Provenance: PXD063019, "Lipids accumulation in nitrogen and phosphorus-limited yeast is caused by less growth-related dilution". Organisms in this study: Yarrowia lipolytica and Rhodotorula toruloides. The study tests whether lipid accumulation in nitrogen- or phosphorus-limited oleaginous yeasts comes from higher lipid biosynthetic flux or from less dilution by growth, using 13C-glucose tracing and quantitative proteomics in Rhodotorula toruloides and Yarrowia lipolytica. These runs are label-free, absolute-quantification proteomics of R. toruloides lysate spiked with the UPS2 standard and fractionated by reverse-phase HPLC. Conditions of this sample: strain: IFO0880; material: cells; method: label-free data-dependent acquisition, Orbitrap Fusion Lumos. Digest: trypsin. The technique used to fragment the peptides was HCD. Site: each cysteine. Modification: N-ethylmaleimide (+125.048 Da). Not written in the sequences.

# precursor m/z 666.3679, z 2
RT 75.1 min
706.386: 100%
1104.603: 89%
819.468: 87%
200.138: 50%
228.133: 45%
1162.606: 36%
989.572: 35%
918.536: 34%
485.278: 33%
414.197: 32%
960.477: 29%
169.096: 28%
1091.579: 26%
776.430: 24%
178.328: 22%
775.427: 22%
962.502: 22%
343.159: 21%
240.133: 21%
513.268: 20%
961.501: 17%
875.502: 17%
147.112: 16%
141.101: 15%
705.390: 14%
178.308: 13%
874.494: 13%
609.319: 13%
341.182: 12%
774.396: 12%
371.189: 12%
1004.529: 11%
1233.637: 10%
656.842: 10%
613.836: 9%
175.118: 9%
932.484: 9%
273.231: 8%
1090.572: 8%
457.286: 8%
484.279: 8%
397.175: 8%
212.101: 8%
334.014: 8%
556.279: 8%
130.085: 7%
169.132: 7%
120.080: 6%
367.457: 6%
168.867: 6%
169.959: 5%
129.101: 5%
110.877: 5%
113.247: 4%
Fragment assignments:
* 706.386 = y6+
* 1104.603 = y10+
* 819.468 = y7+
* 200.138 = a2+
* 228.133 = b2+
* 989.572 = y9+
* 918.536 = y8+
* 414.197 = b4+
* 343.159 = b3+
* 513.268 = b5+
* 705.390 = b7-H2O+
* 609.319 = b6-NH3+
* 175.118 = y1+
* 397.175 = b4-NH3+
Peptide: NLDAVLPYIASR, probability 99%
Elemental formula: C60H98N16O18; Calculated monoisotopic mass: 1330.7245 Da; Precursor mass error: -2.4 ppm; Bond coverage: 6 of 11; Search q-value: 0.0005; Cleavage: one end was not made by the enzyme; Order not fixed by the main ion series: N1-L2, P7-S11